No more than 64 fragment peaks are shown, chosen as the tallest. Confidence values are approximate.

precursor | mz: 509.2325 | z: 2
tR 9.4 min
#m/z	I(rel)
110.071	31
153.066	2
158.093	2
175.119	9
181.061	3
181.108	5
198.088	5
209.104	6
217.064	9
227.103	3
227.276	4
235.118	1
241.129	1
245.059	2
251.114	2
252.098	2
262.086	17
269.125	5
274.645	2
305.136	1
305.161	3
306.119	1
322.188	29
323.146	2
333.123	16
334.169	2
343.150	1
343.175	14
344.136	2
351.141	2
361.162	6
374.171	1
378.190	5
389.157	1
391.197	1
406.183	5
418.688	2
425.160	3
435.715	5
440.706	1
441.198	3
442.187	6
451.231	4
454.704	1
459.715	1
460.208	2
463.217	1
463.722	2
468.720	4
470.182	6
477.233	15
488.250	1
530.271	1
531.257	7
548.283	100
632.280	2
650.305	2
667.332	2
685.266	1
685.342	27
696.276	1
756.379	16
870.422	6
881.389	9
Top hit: M[+15.9949]NAHPEFR
Assignment confidence: secure
Alternative assignments: none found
Modifications: oxidation on M1
Backbone bonds with an ion: 7 of 7
Matched peaks:
y4: 548.283
imm. H: 110.071
y2: 322.188
y5: 685.342
b2: 262.086
b3: 333.123
y6: 756.379
prec-CH4SO²⁺: 477.233
y5²⁺: 343.175
y1: 175.119
y4-NH3: 531.257
a4: 442.187
int AH: 209.104
y7: 870.422
b4: 470.182
b3-CH4SO: 269.125
b2-CH4SO: 198.088
y7²⁺: 435.715
b4-CH4SO: 406.183
int AH-CO: 181.108
y3: 451.231
y2-NH3: 305.161
int PE: 227.103
y1-NH3: 158.093
b2-NH3: 245.059
int NAH: 323.146
y5-H2O²⁺: 334.169
b6-CH4SO: 632.280
y5-H2O: 667.332
y4²⁺: 274.645
b6: 696.276
int HP: 235.118
y4-H2O: 530.271
int PEF: 374.171

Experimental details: The digesting enzyme was trypsin. Tandem mass spectra were obtained by HCD.